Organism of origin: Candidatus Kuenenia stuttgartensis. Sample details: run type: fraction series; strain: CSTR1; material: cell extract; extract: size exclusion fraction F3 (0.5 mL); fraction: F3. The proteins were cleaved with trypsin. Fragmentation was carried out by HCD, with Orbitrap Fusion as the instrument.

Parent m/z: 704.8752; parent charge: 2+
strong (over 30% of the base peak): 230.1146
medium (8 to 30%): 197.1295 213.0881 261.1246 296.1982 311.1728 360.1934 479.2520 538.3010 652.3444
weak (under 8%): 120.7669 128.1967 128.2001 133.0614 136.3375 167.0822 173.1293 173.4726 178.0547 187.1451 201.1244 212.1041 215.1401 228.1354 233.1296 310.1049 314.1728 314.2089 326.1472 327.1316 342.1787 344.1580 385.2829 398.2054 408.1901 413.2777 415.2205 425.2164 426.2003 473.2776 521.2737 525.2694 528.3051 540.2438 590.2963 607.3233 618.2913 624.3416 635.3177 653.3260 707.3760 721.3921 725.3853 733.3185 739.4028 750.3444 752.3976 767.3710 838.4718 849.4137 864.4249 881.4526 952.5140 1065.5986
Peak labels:
y1+ +N	133.0614
y2+ +P	230.1146
y3+ +N	344.1580
y8+	881.4526
b2+ +IT	215.1401
b3+ +V	314.2089
b4+ +V	413.2777
b5+ +D	528.3051
b7+ +PN	739.4028
b8+ +V	838.4718
b9+ +N	952.5140
b10+ +L	1065.5986
y2-H2O+	212.1041
y2-NH3+	213.0881
y3-H2O+	326.1472
y3-NH3+	327.1316
y6-NH3+	653.3260
y7-NH3+	767.3710
y8-NH3+	864.4249
b2-H2O+	197.1295
b3-H2O+	296.1982
b7-H2O+	721.3921
a2+	187.1451
a4+	385.2829
internal-TV-CO	173.1293
internal-TV	201.1244
internal-NL	228.1354
internal-PNV	311.1728
internal-VVD	314.1728
internal-NLN	342.1787
internal-TVVD	415.2205
internal-PNVN	425.2164
internal-VDPN	426.2003
internal-PNVNL	538.3010
internal-PNVNLN	652.3444
Interpretation: ITVVDPNVNLNPN
Probability: 99%
Calculated mass: 1407.7358 Da
Share of listed intensity explained: 74%
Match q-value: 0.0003
Protein: S-layer protein (KsCSTR_09970, A0A6G7GLF5)
Residues: 219-231
Species: Kuenenia stuttgartiensis